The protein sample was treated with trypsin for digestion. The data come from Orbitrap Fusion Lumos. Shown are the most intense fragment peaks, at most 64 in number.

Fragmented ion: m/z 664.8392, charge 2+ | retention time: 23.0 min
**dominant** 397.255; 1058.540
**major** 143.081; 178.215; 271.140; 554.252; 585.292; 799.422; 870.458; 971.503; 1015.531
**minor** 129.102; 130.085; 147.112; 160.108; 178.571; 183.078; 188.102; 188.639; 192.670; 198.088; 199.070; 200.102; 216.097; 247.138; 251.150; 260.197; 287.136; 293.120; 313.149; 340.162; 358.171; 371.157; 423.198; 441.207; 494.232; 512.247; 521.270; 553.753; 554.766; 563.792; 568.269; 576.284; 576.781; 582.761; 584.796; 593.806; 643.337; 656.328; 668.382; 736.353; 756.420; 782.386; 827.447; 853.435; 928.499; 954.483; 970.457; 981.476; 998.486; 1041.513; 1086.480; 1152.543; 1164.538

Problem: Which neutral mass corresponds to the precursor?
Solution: Evaluating 2 × (m/z − 1.00728) gives 1327.664 Da.

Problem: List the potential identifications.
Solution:
- AAQSTAMNR[Deamidated]HIK: 95%

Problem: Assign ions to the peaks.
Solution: y1-H2O 129.102; y1-NH3 130.085; b2 143.081; y1 147.112; QS-CO internal 188.102; QS-H2O internal 198.088; AQ internal 200.102; QS internal 216.097; HI internal 251.150; y2 260.197; b3 271.140; AQS internal 287.136; b4-H2O 340.162; b4 358.171; y3 397.255; b5-H2O 441.207; b6-H2O 512.247; y10-H2O 2+ 584.796; y10-NH3 2+ 585.292; y10 2+ 593.806; precursor-NH3 2+ 656.328; y5 668.382; y6 799.422; y7-NH3 853.435; y7 870.458; y8-NH3 954.483; y8 971.503; y9-NH3 1041.513; y9 1058.540

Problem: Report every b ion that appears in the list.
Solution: b2, b3 and b4.